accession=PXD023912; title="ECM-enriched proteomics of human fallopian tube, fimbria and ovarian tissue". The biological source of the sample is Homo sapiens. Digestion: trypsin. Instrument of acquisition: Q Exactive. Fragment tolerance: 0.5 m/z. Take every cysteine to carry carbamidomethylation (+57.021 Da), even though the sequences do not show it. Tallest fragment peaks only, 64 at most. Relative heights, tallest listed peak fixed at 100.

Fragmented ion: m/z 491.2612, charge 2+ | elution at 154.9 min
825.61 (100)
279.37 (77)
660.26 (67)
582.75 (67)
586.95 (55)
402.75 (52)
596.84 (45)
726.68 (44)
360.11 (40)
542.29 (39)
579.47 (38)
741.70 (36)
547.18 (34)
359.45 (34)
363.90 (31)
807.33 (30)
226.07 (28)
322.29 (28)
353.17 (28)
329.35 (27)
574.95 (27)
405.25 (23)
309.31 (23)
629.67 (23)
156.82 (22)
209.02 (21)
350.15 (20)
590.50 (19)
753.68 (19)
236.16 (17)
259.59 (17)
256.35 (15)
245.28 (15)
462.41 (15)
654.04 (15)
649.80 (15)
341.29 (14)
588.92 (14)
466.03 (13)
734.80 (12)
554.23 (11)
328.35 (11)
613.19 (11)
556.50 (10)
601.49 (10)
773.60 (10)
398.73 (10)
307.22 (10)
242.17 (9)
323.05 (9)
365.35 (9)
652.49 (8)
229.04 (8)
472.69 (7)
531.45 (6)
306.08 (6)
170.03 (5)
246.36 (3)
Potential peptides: {"(carb)-IVFQEFR": "probable"}
Chemical formula: C46H68N12O12
Calculated monoisotopic mass: 980.5080 Da
Mass error: -0.1 ppm
Intensity explained: 22%
Bonds covered: 6 of 6
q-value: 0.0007
Stretches of unproven order: none
Fragment matches:
* 256.35 = b2
* 322.29 = y2
* 363.90 = y5++
* 531.45 = b4
* 579.47 = y4
* 660.26 = b5
* 807.33 = b6
* 825.61 = y6